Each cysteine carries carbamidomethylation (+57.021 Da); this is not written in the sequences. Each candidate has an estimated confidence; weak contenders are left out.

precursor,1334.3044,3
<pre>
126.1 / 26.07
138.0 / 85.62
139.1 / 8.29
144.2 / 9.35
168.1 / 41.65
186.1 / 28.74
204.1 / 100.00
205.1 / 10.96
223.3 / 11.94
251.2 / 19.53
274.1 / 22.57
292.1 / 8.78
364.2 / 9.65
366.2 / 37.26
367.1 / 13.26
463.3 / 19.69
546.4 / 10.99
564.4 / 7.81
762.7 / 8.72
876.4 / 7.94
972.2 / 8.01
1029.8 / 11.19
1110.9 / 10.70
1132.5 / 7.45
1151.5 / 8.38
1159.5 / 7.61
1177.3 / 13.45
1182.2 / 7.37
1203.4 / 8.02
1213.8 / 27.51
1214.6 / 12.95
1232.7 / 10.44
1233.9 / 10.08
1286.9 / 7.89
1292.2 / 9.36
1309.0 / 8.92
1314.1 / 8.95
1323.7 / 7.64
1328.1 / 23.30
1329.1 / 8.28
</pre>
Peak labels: 126.1 is b2++, 1328.1 is prec-H2O+++, 463.3 is b4, 251.2 is b2, 1177.3 is b22++ or y9, 223.3 is a2 or b4-H2O++, 1029.8 is y17++, 546.4 is b5-H2O, 364.2 is b3, 1151.5 is b11, 972.2 is b18++, 564.4 is b5, 1323.7 is y10-NH3, 1159.5 is y9-H2O, 1182.2 is y20++
Rank 1: HLIVTPSGCGEQNMIGM(ox)TPTVIAVHYLDETEQWEK as its M+1 isotope, fairly high, 85%
PTMs: oxidation on M17
Elemental formula: C174H271N45O57S3
Intensity explained: 27%
Backbone bonds with an ion: 7 of 34
Protein's organism: Homo sapiens
Neutral mass: 3999.891 Da (M+1 peak)
Residues the ladder does not order: H1-L2, P6-E11, Q12-I15, G16-T18, P19-K35

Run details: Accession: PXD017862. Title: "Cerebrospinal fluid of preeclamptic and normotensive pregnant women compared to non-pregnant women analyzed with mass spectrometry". Organism(s): Homo sapiens. Recorded for this sample: material: cerebrospinal fluid; clinical group: non-pregnant. Proteins were subjected to digestion with trypsin. The measurements used Orbitrap Fusion Lumos as the mass spectrometer and HCD for fragmentation. Low-resolution MS/MS; allow 0.5 m/z on fragment masses.